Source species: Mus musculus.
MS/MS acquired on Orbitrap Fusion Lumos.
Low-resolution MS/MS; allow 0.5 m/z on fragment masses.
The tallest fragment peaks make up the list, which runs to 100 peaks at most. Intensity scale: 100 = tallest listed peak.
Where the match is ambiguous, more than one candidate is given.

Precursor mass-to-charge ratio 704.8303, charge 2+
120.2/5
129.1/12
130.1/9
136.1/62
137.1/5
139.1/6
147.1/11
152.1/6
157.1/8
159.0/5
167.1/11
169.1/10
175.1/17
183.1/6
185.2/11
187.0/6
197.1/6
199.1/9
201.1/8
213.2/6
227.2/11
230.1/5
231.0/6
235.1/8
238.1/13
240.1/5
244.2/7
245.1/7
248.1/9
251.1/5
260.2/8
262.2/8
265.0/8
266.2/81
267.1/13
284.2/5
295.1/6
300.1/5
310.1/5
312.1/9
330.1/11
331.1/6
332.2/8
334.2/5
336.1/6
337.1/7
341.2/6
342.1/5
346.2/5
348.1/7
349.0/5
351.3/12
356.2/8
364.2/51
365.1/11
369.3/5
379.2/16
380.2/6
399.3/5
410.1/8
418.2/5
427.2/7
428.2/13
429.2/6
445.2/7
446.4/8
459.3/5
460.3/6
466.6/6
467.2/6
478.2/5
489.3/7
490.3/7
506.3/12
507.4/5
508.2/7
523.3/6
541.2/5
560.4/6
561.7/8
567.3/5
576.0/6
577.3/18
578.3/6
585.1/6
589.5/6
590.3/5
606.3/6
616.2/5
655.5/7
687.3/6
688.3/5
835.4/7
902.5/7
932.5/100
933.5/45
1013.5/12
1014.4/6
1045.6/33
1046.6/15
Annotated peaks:
175.1: y1+
262.2: y2+
506.3: y4+
577.3: y5+
835.4: y7+
932.5: y8+
1045.6: y9+
265.0: b2+
364.2: b3+
244.2: y2-H2O+
489.3: y4-NH3+
167.1: b2-H3PO4+
266.2: b3-H3PO4+
346.2: b3-H2O+
379.2: b4-H3PO4+
459.3: b4-H2O+
902.5: b9-H3PO4+
336.1: a3+
365.1: b3+ 13C
507.4: y4+ 13C
578.3: y5+ 13C
933.5: y8+ 13C
1046.6: y9+ 13C
Leading candidate: S[Phospho]PVLPEEAPFSR
Match confidence: high
Next best: none
Formula: C60H94N15O22P
Monoisotopic mass: 1407.6435 Da
Error: +1.8 ppm
Share of listed intensity explained: 45%
Protein match: Protein phosphatase 1 regulatory subunit 12C (Ppp1r12c, Q3UMT1)
Position in protein: 411-422
Stretches of unproven order: S1-P2, P9-F10